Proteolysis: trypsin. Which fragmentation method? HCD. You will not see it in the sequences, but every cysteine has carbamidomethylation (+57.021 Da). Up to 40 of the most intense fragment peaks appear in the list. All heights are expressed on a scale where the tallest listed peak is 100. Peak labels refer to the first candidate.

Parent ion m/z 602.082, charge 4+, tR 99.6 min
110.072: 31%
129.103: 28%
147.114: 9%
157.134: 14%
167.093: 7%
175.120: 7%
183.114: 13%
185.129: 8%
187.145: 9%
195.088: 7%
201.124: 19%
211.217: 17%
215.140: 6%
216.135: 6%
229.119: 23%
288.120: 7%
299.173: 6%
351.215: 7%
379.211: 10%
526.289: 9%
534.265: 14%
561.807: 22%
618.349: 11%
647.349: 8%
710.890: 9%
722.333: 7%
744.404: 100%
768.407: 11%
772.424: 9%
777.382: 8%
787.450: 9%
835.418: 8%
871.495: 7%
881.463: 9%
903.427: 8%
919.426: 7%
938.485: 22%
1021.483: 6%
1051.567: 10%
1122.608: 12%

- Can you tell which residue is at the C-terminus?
  R, arginine.

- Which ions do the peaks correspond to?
  175.120 -> y1+ +R | 534.265 -> y6+ | 647.349 -> y7+ +L | 744.404 -> y8+ +P | 881.463 -> y9+ +H | 938.485 -> y10+ +G | 1051.567 -> y11+ +L | 526.289 -> y11++ | 1122.608 -> y12+ +A | 561.807 -> y12++ | 618.349 -> y13++ +I | 710.890 -> y16++ +GGA | 229.119 -> b2+ +LD | 772.424 -> b7+ | 871.495 -> b8+ +V | 201.124 -> a2+ | 157.134 -> internal-AI-CO | 167.093 -> internal-GH-CO | 185.129 -> internal-AI | 195.088 -> internal-GH | 216.135 -> internal-SK | 299.173 -> internal-GGAI | 379.211 -> internal-ALGH | 110.072 -> imm H

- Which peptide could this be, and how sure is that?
  LDTSKLNVNGGAIALGHPLGASGSR
ID confidence: firm